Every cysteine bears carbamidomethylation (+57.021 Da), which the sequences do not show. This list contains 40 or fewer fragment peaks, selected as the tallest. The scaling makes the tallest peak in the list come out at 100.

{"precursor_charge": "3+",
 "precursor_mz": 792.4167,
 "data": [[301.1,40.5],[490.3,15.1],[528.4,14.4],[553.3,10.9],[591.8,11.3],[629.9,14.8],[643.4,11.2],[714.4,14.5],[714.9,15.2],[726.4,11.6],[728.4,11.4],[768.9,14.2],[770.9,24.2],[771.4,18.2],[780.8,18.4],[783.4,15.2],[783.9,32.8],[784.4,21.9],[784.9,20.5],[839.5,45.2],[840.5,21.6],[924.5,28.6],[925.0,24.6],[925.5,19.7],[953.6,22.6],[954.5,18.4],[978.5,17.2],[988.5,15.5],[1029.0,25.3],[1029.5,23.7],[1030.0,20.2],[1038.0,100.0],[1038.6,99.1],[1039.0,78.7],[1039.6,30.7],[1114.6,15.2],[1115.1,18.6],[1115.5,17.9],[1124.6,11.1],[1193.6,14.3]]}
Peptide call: LQDNVRIPGAETQYFDKVPGK - 0.90
Modified residues: none | Molecular formula: C106H167N29O33 | Monoisotopic mass: 2374.2281 Da | Precursor mass error: +0.1 ppm | Explained intensity: 43% | From protein: 2,3,4,5-tetrahydropyridine-2,6-dicarboxylate N-succinyltransferase (dapD, A0A1E7YQ17) | Protein's organism: Acidithiobacillus caldus | Neutral mass: 2374.228 Da
Peak assignments: 301.1 y3; 528.4 y5; 643.4 y6; 953.6 y8; 591.8 y10^2; 768.9 y14^2; 726.4 b6; 839.5 b7; 1193.6 b11; 924.5 b16^2; 988.5 b17^2; 1038.0 b18^2; 1115.1 b20^2; 553.3 b5-NH3; 784.4 b14-H2O^2; 1029.0 b18-H2O^2; 840.5 b7 13C

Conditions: Sample species: Acidithiobacillus caldus. Sample conditions: material: planktonic cells. Peptides were produced with trypsin as the protease. Data acquired on LTQ Orbitrap Elite. Expect fragment mass errors of up to 0.5 m/z.